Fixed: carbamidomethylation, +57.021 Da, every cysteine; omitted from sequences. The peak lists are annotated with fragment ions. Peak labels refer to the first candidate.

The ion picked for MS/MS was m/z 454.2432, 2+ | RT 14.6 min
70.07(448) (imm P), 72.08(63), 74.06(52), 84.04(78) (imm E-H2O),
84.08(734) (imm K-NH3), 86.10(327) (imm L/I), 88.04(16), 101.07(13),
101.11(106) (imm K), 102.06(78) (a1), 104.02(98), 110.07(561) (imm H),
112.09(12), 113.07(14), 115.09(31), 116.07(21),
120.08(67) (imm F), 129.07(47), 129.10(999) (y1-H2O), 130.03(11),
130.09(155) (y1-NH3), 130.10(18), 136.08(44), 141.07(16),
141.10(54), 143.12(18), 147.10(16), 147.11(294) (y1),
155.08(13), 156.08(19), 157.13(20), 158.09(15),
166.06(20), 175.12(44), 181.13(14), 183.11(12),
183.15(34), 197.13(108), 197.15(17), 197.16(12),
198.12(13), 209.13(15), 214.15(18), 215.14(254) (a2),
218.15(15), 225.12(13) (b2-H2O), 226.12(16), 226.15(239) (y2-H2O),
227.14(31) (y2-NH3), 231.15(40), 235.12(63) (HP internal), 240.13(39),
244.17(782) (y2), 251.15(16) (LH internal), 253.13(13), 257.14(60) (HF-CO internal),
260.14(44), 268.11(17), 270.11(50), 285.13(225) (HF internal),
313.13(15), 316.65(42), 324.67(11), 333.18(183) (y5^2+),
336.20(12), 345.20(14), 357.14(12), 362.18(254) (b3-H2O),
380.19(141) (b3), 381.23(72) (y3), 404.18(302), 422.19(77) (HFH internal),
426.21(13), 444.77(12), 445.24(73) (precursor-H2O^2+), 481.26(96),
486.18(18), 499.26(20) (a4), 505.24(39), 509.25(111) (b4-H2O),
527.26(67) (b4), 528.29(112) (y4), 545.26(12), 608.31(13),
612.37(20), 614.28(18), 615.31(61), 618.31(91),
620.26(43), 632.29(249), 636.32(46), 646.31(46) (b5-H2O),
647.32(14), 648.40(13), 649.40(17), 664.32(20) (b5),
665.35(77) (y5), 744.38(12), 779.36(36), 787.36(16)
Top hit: ELHFHPK
ID confidence: 99%
Monoisotopic mass: 906.4712 Da; Error: +0.7 ppm; Explained intensity: 74%; Backbone bonds with an ion: 5 of 6; Source protein: pyruvate carboxylase (MEDL_25754, A0A8S3RTJ0); Measured neutral mass: 906.472 Da

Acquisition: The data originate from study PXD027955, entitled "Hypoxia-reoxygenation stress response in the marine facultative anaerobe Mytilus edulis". Derived from Mytilus edulis. Sample details: material: digestive gland mitochondria; extract: phosphoprotein enrichment; treatment: normoxic control. Protease for the digest: trypsin. The instrument in this experiment was Q Exactive.